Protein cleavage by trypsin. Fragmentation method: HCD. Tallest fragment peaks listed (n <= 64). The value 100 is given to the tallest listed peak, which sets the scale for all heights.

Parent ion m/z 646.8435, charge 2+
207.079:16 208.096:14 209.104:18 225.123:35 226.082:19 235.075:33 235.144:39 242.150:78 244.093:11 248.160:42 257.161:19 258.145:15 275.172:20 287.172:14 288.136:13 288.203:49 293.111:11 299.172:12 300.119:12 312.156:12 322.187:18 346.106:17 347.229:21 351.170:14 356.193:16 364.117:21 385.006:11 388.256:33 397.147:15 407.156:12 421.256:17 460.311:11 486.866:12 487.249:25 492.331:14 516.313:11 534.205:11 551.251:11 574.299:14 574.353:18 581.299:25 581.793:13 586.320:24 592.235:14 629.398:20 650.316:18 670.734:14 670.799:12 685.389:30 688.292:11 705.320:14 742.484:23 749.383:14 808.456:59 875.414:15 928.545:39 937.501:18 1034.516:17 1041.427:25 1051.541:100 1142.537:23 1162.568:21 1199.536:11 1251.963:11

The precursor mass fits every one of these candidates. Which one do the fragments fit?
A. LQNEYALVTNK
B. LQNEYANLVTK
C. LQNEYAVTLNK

B = LQNEYANLVTK. The counts of b and y ions that match are 6 for A, 9 for B and 6 for C.

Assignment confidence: 99%
Explained peaks:
248.160: y2
347.229: y3
460.311: y4
574.353: y5
808.456: y7
937.501: y8
1051.541: y9
242.150: b2
356.193: b3
1034.516: y9-NH3
1162.568: y10-NH3
581.299: y10-H2O(2+)
581.793: y10-NH3(2+)
225.123: b2-NH3
299.172: internal ANL
407.156: internal NEY